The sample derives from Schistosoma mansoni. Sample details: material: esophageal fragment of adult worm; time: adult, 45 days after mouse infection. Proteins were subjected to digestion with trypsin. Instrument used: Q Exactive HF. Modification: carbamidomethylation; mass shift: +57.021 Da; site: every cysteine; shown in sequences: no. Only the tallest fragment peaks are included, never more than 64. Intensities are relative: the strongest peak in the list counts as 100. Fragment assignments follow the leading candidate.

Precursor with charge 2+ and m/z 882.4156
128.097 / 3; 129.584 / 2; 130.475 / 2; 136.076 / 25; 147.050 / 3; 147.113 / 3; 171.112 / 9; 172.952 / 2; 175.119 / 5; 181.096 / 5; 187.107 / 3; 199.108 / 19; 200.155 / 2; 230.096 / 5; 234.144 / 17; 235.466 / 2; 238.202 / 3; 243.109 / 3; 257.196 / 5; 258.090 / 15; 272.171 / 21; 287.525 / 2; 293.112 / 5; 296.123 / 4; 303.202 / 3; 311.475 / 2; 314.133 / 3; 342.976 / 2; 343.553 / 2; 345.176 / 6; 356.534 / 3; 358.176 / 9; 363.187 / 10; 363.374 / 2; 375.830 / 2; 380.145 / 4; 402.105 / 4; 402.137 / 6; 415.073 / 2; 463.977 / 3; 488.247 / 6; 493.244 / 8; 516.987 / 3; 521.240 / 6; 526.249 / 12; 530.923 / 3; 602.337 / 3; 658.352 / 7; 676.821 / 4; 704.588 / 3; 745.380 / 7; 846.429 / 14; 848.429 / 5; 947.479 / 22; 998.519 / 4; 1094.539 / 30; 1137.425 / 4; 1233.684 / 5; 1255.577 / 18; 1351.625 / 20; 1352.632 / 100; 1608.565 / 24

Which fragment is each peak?
- 175.119: y1
- 187.107: a2
- 272.171: y2
- 296.123: internal-DPT-18
- 314.133: internal-DPT
- 345.176: internal-SGIS
- 488.247: y4
- 658.352: y6
- 745.380: y7
- 846.429: y8
- 947.479: y9
- 1094.539: y10
- 1351.625: y12

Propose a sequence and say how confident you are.
VDPTPCFTTSGISEPR - very high

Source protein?
Tubulin polymerization-promoting protein (A0A3Q0KVG0), residues 149 to 164.

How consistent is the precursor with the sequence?
Calc. m/z 882.4171, error -1.7 ppm.

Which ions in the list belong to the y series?
y1, y2, y4, y6, y7, y8, y9, y10 and y12.

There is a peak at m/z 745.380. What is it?
The m/z 745.380 peak is y7, meaning the last 7 residues (SGISEPR), charge 1+.